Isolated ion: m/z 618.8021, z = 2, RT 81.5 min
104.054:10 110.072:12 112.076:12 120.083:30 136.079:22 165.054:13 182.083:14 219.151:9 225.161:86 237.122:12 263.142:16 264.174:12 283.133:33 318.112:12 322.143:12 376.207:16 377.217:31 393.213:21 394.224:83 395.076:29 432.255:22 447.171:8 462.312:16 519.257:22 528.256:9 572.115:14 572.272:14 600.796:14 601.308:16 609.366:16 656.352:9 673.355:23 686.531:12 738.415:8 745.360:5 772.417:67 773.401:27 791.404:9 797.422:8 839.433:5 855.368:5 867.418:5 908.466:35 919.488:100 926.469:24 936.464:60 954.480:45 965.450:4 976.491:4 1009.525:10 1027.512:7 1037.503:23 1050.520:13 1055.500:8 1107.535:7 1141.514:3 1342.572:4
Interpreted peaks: y1 +Y = 182.083, y2 +T = 283.133, y5 +K(+42.05)GY = 673.355, y6 +V = 772.417, y7 +F = 919.488, y8 +M = 1050.520, y9 +G = 1107.535, b3 +EGM = 318.112, b7 = 791.404, b8 +Y = 954.480, b9++ +T = 528.256, b4-H2O = 447.171, b7-H2O = 773.401, b8-H2O = 936.464, b9-H2O = 1037.503, b9-H2O++ = 519.257, immonium M = 104.054, immonium F = 120.083
Sequences that fit:
1) EGMFVK(+42.05)GYTY: 90%
Modified residues: trimethylation on K6 | Monoisotopic mass: 1235.5896 Da | Precursor mass error: +0.0 ppm | Observed mass: 1235.590 Da | Order taken from the database: K6-G7

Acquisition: Organism of origin: Arabidopsis thaliana. The peptides result from digestion with trypsin. The peptides were measured on TripleTOF 5600.